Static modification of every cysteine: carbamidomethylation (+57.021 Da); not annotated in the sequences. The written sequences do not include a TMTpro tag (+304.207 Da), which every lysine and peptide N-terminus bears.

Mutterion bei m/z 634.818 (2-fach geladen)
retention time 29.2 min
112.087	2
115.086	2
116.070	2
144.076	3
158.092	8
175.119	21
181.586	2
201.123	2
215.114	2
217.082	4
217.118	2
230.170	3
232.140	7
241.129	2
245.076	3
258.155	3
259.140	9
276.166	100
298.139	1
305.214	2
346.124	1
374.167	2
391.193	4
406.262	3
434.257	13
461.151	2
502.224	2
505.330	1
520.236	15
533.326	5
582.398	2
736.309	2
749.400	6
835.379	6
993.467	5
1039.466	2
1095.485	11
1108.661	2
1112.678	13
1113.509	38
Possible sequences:
- EVTDEDTR (99%)
Mods: only the fixed ones; Elemental formula: C45[13C]7H86N12[15N]2O22; Theoretical neutral mass: 1267.6217 Da; Matched intensity: 70%; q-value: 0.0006; Protein's organism: Mus musculus; Residues whose order the peaks leave open: T3-D4
Fragment matches: {"175.119": "y1 +R", "276.166": "y2 +T", "391.193": "y3 +D", "520.236": "y4 +E", "736.309": "y6 +TD", "835.379": "y7 +V", "434.257": "b1 +E", "533.326": "b2 +V", "749.400": "b4 +TD", "993.467": "b6 +ED", "158.092": "y1-NH3", "258.155": "y2-H2O", "259.140": "y2-NH3", "374.167": "y3-NH3", "502.224": "y4-H2O", "406.262": "a1", "505.330": "a2", "201.123": "internal VT", "217.082": "internal TD", "245.076": "internal DE", "346.124": "internal TDE", "461.151": "internal TDED", "112.087": "imm. R-NH3", "305.214": "intact tag"}

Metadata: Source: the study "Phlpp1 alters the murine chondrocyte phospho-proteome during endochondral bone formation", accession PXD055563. The sample is from Mus musculus. Enzymatic digestion was performed using trypsin. The mass spectrometer used for acquisition was Orbitrap Fusion Lumos.